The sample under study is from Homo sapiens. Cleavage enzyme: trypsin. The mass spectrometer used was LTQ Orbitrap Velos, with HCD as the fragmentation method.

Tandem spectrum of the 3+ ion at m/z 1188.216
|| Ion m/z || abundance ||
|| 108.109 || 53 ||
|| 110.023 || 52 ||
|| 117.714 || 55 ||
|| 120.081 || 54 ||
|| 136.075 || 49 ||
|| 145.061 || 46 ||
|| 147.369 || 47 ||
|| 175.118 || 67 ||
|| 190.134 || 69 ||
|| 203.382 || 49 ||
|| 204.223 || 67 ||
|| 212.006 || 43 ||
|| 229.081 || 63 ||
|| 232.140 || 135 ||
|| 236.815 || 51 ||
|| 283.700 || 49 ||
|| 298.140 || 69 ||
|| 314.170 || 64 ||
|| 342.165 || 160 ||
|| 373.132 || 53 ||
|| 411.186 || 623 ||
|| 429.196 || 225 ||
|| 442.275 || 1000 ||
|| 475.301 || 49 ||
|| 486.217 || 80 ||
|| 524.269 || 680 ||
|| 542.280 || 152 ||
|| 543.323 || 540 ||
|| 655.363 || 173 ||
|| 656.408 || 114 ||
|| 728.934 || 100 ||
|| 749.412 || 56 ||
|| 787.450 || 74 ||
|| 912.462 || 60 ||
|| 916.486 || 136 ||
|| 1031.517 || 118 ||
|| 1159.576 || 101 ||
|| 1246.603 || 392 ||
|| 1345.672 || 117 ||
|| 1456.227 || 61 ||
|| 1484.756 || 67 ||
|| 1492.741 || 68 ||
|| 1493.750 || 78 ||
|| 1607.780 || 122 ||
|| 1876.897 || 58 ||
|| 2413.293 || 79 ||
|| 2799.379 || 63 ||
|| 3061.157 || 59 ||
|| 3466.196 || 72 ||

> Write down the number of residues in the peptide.
32 residues.

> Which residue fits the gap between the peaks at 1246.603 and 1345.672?
Gap 99.069: valine (V), residue mass 99.068.

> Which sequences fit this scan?
(ac)-ADLSLLQEDLQEDADGSLDFVSQDEMLTPLGR
Posterior probability: 90%

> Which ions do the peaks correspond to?
442.275: y4, 524.269: b5-18, 411.186: b4-18, 543.323: y5, 1246.603: y11, 429.196: b4, 655.363: b6, 342.165: b3, 542.280: b5, 916.486: y8, 232.140: y2, 1607.780: y14, 1031.517: y9, 1345.672: y12, 656.408: y6, 1159.576: y10, 486.217: int. LQED, 1493.750: y13 isotope, 787.450: y7, 1492.741: y13, 175.118: y1, 314.170: a3, 229.081: b2, 912.462: b8, 120.081: immonium F, 373.132: int. QED, 145.061: int. GS

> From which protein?
Isoform 2 of Serine/threonine-protein phosphatase 4 regulatory subunit 1 (PPP4R1, Q8TF05-2), residues 2 to 33.